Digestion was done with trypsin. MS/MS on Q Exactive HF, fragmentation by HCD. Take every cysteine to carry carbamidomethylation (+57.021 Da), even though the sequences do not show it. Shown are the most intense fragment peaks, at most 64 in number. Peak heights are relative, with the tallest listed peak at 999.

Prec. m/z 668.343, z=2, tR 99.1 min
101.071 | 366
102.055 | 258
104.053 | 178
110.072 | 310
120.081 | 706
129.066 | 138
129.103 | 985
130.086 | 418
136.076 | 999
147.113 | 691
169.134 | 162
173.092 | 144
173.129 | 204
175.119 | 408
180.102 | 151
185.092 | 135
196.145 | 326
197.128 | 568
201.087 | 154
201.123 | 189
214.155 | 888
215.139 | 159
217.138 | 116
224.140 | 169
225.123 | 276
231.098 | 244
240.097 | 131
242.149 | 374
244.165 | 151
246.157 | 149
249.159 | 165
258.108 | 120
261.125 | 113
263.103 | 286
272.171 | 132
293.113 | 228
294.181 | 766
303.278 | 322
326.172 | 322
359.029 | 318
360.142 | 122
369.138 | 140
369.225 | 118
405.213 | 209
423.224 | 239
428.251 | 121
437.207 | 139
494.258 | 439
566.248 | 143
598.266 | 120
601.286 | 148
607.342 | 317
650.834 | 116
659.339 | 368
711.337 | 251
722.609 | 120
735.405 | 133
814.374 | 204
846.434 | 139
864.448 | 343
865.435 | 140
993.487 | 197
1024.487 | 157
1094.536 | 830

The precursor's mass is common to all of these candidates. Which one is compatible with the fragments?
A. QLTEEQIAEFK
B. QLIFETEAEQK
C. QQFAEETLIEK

Option A: QLTEEQIAEFK. Matches (b and y ions) = 11 for A, 3 for B and 1 for C.

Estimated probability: 99%
Peak annotations:
  147.113 y(1)
  294.181 y(2)
  423.224 y(3)
  494.258 y(4)
  607.342 y(5)
  735.405 y(6)
  864.448 y(7)
  993.487 y(8)
  1094.536 y(9)
  242.149 b(2)
  601.286 b(5)
  129.103 y(1)-H2O
  130.086 y(1)-NH3
  405.213 y(3)-H2O
  846.434 y(7)-H2O
  224.140 b(2)-H2O
  225.123 b(2)-NH3
  326.172 b(3)-NH3
  711.337 b(6)-H2O
  1024.487 b(9)-H2O
  101.071 a(1)
  214.155 a(2)
  659.339 parent-H2O 2+
  173.092 int(AE-CO)
  197.128 int(LT-H2O)
  201.087 int(AE)
  215.139 int(LT)
  231.098 int(TE)
  240.097 int(EQ-H2O)
  258.108 int(EQ)
  360.142 int(TEE)
  102.055 immonium E
  120.081 immonium F